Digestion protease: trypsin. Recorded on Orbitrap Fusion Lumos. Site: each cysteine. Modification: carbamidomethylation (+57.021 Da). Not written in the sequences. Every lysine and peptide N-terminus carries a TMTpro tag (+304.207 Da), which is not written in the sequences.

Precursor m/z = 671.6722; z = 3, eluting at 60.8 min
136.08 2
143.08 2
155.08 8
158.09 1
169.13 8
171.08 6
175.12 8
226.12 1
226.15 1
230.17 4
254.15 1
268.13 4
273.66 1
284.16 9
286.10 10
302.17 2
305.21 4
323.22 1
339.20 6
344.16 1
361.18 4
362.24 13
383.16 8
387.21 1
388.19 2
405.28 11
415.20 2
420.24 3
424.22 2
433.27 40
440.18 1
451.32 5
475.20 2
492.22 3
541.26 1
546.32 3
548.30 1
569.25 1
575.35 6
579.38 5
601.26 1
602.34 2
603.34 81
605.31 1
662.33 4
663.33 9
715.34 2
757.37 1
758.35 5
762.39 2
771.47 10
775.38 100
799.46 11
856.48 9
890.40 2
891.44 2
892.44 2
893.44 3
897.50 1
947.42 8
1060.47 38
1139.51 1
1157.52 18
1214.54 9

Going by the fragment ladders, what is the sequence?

At charge 3+, a precursor m/z of 671.6722 gives a neutral mass of 2011.995 Da.

y ions read from the C-terminal end; the starting point is water plus a proton (19.018):
y1 175.12: +156.10 = R
y ion 361.18: +186.06 = a gap (could be W, or A + D, or E + G, in either order)
y ion 492.22: +131.04 = M
y ion 605.31: +113.09 = L/I
y ion 662.33: +57.02 = G
y ion 775.38: +113.05 = P(+15.99)
y ion 890.40: +115.02 = D
y ion 947.42: +57.02 = G
y ion 1060.47: +113.05 = P(+15.99)
y ion 1157.52: +97.05 = P
y ion 1214.54: +57.02 = G
Mass difference, last y ion to MH+: 798.46 = unidentified residues

b ions, from the N-terminus, starting at a proton (1.007):
b1 362.24: +361.23 = G with the terminal +304.21
b2 433.27: +71.03 = A
b3 546.32: +113.05 = P(+15.99)
b4 603.34: +57.02 = G
b6 799.46: +196.12 = a gap (could be P + V, in either order)
b7 856.48: +57.02 = G

Sequence with mass gaps: GAP[Oxidation]G<196.12>GPP[Oxidation]GDP[Oxidation]GLM<186.06>R. L stands for leucine or isoleucine, which have the same mass.

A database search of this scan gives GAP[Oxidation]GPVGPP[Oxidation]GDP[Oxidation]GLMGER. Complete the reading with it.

Gap 196.12 -> PV (196.121)
Gap 186.06 -> GE (186.064)
The whole peptide comes to 2011.996 Da, against 2011.995 measured.

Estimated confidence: probable
Fragment assignments:
m/z 143.08: int P[Oxidation]G-CO
m/z 155.08: int GP
m/z 158.09: y1-NH3
m/z 171.08: int P[Oxidation]G
m/z 175.12: y1
m/z 254.15: int GPV
m/z 268.13: int P[Oxidation]GP
m/z 284.16: int P[Oxidation]GL
m/z 286.10: int P[Oxidation]GD
m/z 305.21: whole tag
m/z 344.16: y3-NH3
m/z 361.18: y3
m/z 362.24: b1
m/z 383.16: int PP[Oxidation]GD
m/z 388.19: y7++
m/z 405.28: a2
m/z 415.20: int P[Oxidation]GLM
m/z 424.22: int P[Oxidation]GPVG
m/z 433.27: b2
m/z 475.20: y4-NH3
m/z 492.22: y4
m/z 546.32: b3
m/z 569.25: int P[Oxidation]GDP[Oxidation]GL
m/z 575.35: a4
m/z 601.26: int P[Oxidation]GLMGE
m/z 603.34: b4
m/z 605.31: y5
m/z 662.33: y6
m/z 757.37: y7-H2O
m/z 758.35: y7-NH3
m/z 771.47: a6
m/z 775.38: y7
m/z 799.46: b6
m/z 856.48: b7
m/z 890.40: y8
m/z 947.42: y9
m/z 1060.47: y10
m/z 1139.51: y11-H2O
m/z 1157.52: y11
m/z 1214.54: y12